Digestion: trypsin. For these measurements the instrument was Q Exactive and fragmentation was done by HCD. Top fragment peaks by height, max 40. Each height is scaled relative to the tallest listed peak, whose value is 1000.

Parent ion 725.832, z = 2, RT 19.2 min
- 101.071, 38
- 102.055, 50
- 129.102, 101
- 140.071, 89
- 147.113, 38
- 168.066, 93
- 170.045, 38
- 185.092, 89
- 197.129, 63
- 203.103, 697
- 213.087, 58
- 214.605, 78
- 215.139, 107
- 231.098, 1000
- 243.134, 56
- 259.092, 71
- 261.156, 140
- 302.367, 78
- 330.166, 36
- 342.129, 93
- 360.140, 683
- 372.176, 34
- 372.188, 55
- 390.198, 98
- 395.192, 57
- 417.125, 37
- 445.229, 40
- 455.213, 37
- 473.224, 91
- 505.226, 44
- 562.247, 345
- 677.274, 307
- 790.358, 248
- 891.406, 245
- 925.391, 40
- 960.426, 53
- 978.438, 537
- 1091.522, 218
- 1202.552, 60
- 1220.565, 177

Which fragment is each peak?
147.113  y1 +K
261.156  y2 +N
390.198  y3 +E
505.226  y4 +D
562.247  y5 +G
677.274  y6 +D
790.358  y7 +L
891.406  y8 +T
978.438  y9 +S
1091.522  y10 +L
1220.565  y11 +E
231.098  b2 +TE
360.140  b3 +E
473.224  b4 +L
129.102  y1-H2O
372.188  y3-H2O
960.426  y9-H2O
1202.552  y11-H2O
213.087  b2-H2O
342.129  b3-H2O
455.213  b4-H2O
203.103  a2
445.229  a4
197.129  int TL-H2O
215.139  int TL
243.134  int EL
259.092  int EE
330.166  int ELS
372.176  int EEL
417.125  int DGDE
102.055  imm. E

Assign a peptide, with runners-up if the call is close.
TEELSTLDGDENK [99%]

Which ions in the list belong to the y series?
y1, y2, y3, y4, y5, y6, y7, y8, y9, y10 and y11.

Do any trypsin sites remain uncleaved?
The peptide contains none.

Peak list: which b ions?
b2, b3 and b4.